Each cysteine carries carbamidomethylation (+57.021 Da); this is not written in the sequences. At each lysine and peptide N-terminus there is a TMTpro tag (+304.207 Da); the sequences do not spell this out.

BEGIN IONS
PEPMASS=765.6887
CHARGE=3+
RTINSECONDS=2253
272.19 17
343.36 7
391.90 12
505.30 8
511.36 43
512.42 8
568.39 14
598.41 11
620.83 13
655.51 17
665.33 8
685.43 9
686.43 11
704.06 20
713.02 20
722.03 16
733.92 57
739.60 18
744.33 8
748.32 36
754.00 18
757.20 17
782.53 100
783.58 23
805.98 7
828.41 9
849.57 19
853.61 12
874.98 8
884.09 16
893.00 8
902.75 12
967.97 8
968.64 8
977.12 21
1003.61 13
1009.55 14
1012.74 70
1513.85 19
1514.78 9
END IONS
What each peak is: 272.19 = y2, 343.36 = y3, 511.36 = y5, 598.41 = y6, 685.43 = y7, 782.53 = y8, 391.90 = y8²⁺, 853.61 = y9, 968.64 = y10, 686.43 = b3, 1009.55 = b5, 722.03 = b10²⁺, 1513.85 = b11, 893.00 = b14²⁺, 977.12 = b16²⁺, 1012.74 = b17²⁺, 655.51 = b9-H2O²⁺, 713.02 = b10-H2O²⁺, 748.32 = b11-H2O²⁺, 884.09 = b14-H2O²⁺, 967.97 = b16-H2O²⁺, 1003.61 = b17-H2O²⁺, 505.30 = b2-H2O or b5²⁺, 849.57 = b4 or b13²⁺, 512.42 = y5 13C, 783.58 = y8 13C, 1514.78 = b11 13C
Suggested sequence: MSYYCSGSSDAPSSPAAPR - confident, 99%
Mods: only the fixed ones | Calculated mass: 2294.0268 Da | Precursor mass error: +7.6 ppm | Matched intensity: 73% | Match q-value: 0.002 | Protein match: Dedicator of cytokinesis protein 8 (DOCK8, Q8NF50) | Position in protein: 935-953 | Protein's organism: Homo sapiens | Measured neutral mass: 2294.044 Da | Residues whose order the peaks leave open: M1-Y3, Y4-C5, S6-S9, P15-A16, P18-R19

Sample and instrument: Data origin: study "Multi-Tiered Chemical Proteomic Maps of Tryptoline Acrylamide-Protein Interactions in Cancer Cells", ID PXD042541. The origin of the sample is Homo sapiens. Sample details: strain: Ramos; material: cells. The digestion used trypsin. Which fragmentation method? CID. Expect fragment mass errors of up to 0.5 m/z.